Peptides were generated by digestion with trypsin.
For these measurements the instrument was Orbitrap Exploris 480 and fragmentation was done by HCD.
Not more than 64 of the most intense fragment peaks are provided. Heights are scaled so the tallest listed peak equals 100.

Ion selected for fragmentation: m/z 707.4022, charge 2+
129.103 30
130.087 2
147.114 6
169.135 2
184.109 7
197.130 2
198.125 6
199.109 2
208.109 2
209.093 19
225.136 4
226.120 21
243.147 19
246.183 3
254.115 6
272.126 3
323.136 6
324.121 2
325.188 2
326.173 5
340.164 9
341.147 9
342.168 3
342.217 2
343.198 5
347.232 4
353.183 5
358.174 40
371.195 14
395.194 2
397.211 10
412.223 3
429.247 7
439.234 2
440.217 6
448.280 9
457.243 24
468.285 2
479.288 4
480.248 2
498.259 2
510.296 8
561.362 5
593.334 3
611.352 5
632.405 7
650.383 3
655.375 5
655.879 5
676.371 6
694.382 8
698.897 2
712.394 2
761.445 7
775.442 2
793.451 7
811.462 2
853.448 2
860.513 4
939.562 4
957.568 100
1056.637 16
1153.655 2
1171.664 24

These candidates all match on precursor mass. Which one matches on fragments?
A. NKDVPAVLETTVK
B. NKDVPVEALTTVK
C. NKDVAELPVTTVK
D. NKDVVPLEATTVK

It is B, NKDVPVEALTTVK. b and y ions matched to peaks: 13 for A, 17 for B, 12 for C and 13 for D.

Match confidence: very high
Ions assigned: y1-H2O (129.103), y1-NH3 (130.087), y1 (147.114), VP-CO internal (169.135), VP internal (197.130), b2-H2O (225.136), b2-NH3 (226.120), b2 (243.147), y2 (246.183), PVE internal (326.173), b3-H2O (340.164), b3-NH3 (341.147), KDV internal (343.198), y3 (347.232), b3 (358.174), PVEA internal (397.211), a4 (429.247), b4-H2O (439.234), b4-NH3 (440.217), y4 (448.280), b4 (457.243), y9++ (479.288), PVEAL internal (510.296), y5 (561.362), y6 (632.405), y12++ (650.383), prec-NH3++ (698.897), y7 (761.445), b8 (853.448), y8 (860.513), y9-H2O (939.562), y9 (957.568), y10 (1056.637), y11-H2O (1153.655), y11 (1171.664)